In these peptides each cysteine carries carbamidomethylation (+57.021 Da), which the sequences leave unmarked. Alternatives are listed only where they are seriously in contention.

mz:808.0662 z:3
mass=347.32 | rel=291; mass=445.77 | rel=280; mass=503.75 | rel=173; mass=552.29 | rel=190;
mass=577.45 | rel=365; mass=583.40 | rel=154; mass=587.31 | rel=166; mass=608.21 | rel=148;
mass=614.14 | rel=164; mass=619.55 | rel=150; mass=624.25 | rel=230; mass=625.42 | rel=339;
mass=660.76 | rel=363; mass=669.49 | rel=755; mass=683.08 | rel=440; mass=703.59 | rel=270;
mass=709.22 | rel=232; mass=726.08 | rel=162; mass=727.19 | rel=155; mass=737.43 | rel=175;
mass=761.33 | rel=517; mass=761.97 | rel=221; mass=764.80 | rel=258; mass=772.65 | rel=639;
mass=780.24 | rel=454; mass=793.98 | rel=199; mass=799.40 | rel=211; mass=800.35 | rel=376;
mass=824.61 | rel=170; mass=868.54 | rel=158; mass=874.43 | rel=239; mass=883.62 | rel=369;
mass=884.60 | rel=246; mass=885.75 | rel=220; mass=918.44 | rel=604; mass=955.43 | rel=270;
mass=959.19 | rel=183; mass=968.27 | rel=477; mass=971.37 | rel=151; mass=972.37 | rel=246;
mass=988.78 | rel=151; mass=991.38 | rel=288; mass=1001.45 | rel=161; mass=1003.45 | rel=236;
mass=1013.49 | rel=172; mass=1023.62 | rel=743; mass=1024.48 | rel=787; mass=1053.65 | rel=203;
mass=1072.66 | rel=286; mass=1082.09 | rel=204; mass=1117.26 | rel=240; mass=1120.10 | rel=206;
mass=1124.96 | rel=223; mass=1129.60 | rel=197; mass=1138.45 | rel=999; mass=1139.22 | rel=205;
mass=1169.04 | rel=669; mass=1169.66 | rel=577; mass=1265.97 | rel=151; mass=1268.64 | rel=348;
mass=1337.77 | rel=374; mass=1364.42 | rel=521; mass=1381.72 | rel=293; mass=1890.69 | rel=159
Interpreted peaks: b11^2 at 577.45; y6 at 587.31; b13^2 at 669.49; b14^2 at 726.08; b15^2 at 761.33; y8 at 772.65; b18^2 at 918.44; y10-NH3 at 955.43; b19-H2O^2 at 959.19; b19^2 at 968.27; y10 at 972.37; b20^2 at 1003.45; y20-H2O^2 at 1053.65; b23-H2O^2 at 1129.60; b23^2 at 1138.45; b13 at 1337.77
Suggested sequence: GAGICSPYEM[Oxidation]AIALAENAVANGVK
Posterior probability: 60%

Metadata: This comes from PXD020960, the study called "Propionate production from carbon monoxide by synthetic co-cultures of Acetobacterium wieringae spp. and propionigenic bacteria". Organisms in this study: Acetobacterium wieringae and Anaerotignum neopropionicum DSM 3847. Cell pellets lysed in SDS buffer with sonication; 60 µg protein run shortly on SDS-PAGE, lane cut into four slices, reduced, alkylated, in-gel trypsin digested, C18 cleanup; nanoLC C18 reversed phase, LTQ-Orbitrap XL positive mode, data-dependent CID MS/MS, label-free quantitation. Sample conditions: strain: Acetobacterium wieringae strain JM + Anaerotignum neopropionicum DSM 3847; material: cell pellet; treatment: carbon monoxide with 20 mM acetate; medium: basal medium with 1 mM formate, 0.1 g/L yeast extract, 20 mM acetate, CO/N2/CO2 (50:30:20) headspace; time: day 4; extract: SDS lysate, in-gel trypsin digest; fraction: gel slice 2. The peptides come from proteins digested with trypsin. Peptide fragmentation: CID. Fragments were measured at unit resolution, so match them within 0.5 m/z.